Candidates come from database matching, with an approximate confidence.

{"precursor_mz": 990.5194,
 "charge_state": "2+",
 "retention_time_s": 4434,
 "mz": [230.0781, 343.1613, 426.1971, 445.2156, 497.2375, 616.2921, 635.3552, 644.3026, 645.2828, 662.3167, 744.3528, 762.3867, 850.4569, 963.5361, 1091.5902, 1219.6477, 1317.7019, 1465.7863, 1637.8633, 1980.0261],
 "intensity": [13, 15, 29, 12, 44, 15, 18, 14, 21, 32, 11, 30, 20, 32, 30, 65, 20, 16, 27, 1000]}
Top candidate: NDLTAFVQGAISQQGFKR (60%); or DNLTAFVQGAISQQGFKR (35%)
More than one peptide fits the precursor and some of the fragments.
Precursor neutral mass: 1979.024 Da
Ions assigned, taking the likeliest candidate: 1980.0261 prec; 1219.6477 y11; 497.2375 b5-H2O; 963.5361 y8; 662.3167 b6; 1091.5902 y10; 426.1971 b4-H2O; 1637.8633 y15; 645.2828 b6-NH3; 850.4569 y7; 635.3552 y5; 1465.7863 y13; 343.1613 b3; 644.3026 b6-H2O; 230.0781 b2; 744.3528 b7-NH3

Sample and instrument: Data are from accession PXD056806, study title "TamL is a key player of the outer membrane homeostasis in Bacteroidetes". Sample origin: Flavobacterium johnsoniae. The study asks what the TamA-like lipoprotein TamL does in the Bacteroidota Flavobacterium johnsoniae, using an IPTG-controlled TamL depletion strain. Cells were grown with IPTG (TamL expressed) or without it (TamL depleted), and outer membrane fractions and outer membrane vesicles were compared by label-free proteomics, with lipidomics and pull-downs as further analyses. Conditions of this sample: medium: CYE medium. Proteolytic enzyme: trypsin. Note that the instrument was timsTOF Pro.